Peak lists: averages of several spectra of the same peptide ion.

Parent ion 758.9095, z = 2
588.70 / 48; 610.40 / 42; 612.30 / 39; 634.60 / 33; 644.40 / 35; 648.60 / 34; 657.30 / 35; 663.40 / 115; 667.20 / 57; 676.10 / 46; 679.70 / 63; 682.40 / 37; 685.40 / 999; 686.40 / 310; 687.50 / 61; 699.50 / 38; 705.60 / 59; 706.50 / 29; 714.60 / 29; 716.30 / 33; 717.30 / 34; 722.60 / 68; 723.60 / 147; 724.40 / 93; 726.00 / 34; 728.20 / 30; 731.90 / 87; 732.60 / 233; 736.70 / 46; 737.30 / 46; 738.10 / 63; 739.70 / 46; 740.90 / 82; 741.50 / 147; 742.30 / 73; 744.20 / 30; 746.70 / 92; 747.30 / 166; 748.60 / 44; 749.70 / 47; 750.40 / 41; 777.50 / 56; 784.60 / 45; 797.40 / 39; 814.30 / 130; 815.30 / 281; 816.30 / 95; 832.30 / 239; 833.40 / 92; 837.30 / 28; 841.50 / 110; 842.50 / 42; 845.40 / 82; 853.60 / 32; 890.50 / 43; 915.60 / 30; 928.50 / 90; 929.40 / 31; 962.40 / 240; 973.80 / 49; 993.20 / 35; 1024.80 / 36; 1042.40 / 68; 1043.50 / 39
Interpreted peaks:
685.40: y6
686.40: y6 M+1
716.30: b7-NH3
814.30: b8-H2O
815.30: b8-NH3
816.30: b8-NH3 M+1
832.30: b8
833.40: b8 M+1
841.50: y8
842.50: y8 M+1
928.50: y9
Rank 1: VLDFNSGVPNSVLR (near certain, 99%)
PTMs: none
Theoretical neutral mass: 1515.8045 Da
Matched intensity: 42%
Backbone bonds with an ion: 3 of 13
Protein: [Pyruvate dehydrogenase [acetyl-transferring]]-phosphatase 2, mitochondrial (Pdp2, O88484)
Location: 96-109

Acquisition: The sample comes from Rattus norvegicus. Fragmented using CID. Fragments were measured at unit resolution, so match them within 0.5 m/z.